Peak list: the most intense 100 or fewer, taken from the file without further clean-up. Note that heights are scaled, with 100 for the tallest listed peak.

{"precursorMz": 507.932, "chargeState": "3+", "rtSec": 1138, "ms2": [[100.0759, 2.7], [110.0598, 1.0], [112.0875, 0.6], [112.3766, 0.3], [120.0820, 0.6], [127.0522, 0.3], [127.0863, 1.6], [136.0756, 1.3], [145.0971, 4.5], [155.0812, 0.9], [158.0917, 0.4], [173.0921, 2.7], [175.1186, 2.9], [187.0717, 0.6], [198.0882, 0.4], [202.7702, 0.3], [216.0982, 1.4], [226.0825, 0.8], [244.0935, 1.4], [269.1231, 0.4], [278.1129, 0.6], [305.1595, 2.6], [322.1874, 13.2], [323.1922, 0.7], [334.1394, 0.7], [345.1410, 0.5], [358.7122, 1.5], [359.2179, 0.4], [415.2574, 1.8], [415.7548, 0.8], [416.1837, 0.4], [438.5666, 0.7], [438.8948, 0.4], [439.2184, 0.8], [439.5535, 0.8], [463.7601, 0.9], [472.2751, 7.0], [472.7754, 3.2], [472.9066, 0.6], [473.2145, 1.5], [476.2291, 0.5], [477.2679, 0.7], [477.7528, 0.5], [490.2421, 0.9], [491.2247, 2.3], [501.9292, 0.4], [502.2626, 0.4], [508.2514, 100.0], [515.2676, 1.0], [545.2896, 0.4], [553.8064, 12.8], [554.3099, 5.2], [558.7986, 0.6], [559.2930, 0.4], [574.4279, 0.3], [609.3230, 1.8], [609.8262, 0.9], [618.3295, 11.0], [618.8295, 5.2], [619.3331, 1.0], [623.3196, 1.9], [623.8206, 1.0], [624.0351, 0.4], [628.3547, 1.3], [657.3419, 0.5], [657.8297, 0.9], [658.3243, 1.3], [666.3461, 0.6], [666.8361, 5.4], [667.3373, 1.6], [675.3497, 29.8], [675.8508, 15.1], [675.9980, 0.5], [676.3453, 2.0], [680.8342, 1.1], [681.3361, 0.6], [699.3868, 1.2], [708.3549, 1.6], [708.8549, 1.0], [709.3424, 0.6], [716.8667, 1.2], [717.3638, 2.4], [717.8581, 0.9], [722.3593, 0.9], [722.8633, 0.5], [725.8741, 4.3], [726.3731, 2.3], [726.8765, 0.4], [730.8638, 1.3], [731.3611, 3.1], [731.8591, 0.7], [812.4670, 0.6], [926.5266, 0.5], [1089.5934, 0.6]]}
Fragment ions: 175.1186 y1 +R, 358.7122 y6++, 415.2574 y7++ +L, 472.2751 y8++ +N, 553.8064 y9++ +Y, 618.3295 y10++ +E, 675.3497 y11++ +N, 725.8741 y12++ +T, 173.0921 b2 +AT, 158.0917 y1-NH3, 515.2676 y4-NH3, 628.3547 y5-NH3, 699.3868 y6-NH3, 812.4670 y7-NH3, 463.7601 y8-NH3++, 545.2896 y9-NH3++, 609.3230 y10-H2O++, 666.3461 y11-H2O++, 666.8361 y11-NH3++, 716.8667 y12-H2O++, 717.3638 y12-NH3++, 155.0812 b2-H2O, 269.1231 b3-H2O, 145.0971 a2, 501.9292 parent-H2O+++, 198.0882 int. TN-H2O, 216.0982 int. TN, 226.0825 int. NE-H2O, 244.0935 int. NE, 278.1129 int. YN, 345.1410 int. TNE, 112.0875 R-NH3 immonium, 136.0756 Y immonium, 472.7754 y8++ isotope, 502.2626 parent-H2O+++ isotope, 554.3099 y9++ isotope, 609.8262 y10-H2O++ isotope, 618.8295 y10++ isotope, 619.3331 y10++ 2nd isotope, 667.3373 y11-NH3++ isotope, 675.8508 y11++ isotope, 726.3731 y12++ isotope, 726.8765 y12++ 2nd isotope
Proposed peptide: ATNEYNLALSNRR
Posterior probability: 0.99
Modified residues: none
From protein: OmpA/MotB domain protein (Celly_0087, F0RFW2)
Protein positions: 579-591
Neutral mass: 1520.774 Da

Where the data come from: Species listed for the study: Cellulophaga lytica and Pseudosulfitobacter pseudonitzschiae. Sample conditions: material: cells from agar colonies; medium: RMAR agar (1.2% agar). The proteins had been digested by trypsin. Mass spectrometer: Orbitrap Exploris 480. Fragmentation method: HCD.